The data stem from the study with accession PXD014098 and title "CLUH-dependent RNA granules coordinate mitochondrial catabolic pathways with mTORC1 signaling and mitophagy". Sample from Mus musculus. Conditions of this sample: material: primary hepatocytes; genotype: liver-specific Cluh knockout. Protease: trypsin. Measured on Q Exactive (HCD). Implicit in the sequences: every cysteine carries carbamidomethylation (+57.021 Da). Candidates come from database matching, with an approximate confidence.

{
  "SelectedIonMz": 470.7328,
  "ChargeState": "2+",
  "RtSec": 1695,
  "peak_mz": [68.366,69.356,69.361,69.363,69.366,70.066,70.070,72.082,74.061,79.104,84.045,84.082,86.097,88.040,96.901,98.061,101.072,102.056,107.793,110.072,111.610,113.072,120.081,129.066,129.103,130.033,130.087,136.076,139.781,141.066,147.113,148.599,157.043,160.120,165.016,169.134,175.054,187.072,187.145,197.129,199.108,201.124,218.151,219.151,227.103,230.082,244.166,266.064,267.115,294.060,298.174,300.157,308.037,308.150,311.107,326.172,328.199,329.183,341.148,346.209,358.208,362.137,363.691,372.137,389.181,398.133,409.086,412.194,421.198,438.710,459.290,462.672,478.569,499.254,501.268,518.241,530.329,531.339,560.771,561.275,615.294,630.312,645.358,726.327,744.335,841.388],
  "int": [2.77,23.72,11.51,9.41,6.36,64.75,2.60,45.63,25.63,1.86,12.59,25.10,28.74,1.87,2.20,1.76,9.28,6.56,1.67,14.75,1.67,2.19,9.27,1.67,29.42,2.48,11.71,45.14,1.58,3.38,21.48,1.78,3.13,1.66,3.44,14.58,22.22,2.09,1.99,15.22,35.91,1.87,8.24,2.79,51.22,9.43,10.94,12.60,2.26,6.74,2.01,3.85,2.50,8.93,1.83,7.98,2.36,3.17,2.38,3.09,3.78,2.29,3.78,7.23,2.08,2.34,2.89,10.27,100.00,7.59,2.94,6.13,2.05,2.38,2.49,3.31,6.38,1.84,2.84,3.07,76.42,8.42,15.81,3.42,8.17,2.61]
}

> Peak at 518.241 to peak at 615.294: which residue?
Gap: 97.053 | Match: proline (P) | Residue mass: 97.053

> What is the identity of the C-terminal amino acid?
Lysine (K)

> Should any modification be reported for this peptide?
Modifications to report: none.

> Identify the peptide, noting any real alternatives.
{"VPEPCNPK": "very strong, 99%"}

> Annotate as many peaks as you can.
147.11 y1 +K, 244.17 y2 +P, 358.21 y3 +N, 518.24 y4 +C, 615.29 y5 +P, 308.15 y5²⁺, 744.34 y6 +E, 841.39 y7 +P, 421.20 y7²⁺, 197.13 b2 +VP, 326.17 b3 +E, 129.10 y1-H2O, 130.09 y1-NH3, 726.33 y6-H2O, 412.19 y7-H2O²⁺, 169.13 a2, 298.17 a3, 199.11 internal-PE-CO, 227.10 internal-PE, 372.14 internal-PCN, 70.07 imm. P, 72.08 imm. V, 84.05 imm. E-H2O, 84.08 imm. K-NH3, 102.06 imm. E